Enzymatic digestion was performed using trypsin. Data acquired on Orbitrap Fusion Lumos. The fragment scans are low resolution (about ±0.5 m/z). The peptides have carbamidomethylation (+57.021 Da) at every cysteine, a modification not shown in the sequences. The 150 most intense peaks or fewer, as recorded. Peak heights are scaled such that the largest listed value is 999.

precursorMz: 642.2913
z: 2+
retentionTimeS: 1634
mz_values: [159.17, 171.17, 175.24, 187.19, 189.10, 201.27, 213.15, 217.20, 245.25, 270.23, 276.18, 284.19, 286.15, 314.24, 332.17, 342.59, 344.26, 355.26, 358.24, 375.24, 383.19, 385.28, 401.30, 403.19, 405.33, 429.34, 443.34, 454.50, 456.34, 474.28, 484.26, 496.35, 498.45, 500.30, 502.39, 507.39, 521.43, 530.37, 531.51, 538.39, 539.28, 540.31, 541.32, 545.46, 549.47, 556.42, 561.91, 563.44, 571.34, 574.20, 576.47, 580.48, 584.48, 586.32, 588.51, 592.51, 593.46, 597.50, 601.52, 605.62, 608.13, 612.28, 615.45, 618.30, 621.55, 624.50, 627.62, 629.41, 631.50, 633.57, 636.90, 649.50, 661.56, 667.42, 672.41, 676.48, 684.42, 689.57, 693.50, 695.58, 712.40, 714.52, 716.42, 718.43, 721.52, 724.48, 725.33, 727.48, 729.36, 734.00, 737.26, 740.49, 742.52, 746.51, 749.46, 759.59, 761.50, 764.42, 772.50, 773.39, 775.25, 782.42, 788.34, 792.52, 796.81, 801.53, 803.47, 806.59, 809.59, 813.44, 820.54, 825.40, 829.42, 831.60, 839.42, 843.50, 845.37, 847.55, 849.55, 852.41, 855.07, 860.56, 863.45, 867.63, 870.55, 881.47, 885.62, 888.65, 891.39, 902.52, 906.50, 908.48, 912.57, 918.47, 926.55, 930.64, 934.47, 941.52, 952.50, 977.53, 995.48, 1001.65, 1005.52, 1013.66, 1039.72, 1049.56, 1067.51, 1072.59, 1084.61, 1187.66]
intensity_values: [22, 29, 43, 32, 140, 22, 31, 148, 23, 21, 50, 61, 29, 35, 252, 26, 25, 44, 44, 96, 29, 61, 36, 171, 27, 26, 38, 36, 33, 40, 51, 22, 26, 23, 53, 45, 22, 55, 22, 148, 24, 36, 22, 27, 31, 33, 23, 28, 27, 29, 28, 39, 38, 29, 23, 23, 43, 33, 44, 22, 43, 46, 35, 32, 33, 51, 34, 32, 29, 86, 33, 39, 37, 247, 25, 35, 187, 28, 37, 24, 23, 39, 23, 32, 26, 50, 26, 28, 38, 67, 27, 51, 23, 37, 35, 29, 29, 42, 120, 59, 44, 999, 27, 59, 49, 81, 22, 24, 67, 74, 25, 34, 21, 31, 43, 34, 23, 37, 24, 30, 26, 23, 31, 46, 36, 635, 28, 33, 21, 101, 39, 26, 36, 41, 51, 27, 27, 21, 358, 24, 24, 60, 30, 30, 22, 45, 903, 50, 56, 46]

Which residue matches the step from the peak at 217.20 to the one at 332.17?
The observed gap, 114.97, agrees with the residue mass of aspartate (D), 115.03.

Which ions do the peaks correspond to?
| m/z | ion |
|---|---|
| 175.24 | y1 |
| 276.18 | y2 |
| 375.24 | y3 |
| 538.39 | y4 |
| 667.42 | y5 |
| 782.42 | y6 |
| 881.47 | y7 |
| 952.50 | y8 |
| 1067.51 | y9 |
| 217.20 | b2 |
| 332.17 | b3 |
| 403.19 | b4 |
| 764.42 | y6-H2O |
| 863.45 | y7-H2O |
| 934.47 | y8-H2O |
| 1049.56 | y9-H2O |
| 385.28 | b4-H2O |
| 484.26 | b5-H2O |
| 891.39 | b8-H2O |
| 189.10 | a2 |
| 633.57 | parent-H2O 2+ |
| 539.28 | y4 isotope |

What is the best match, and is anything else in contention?
SEDAVDEYVTR
Assignment confidence: firm

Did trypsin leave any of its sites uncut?
There are none.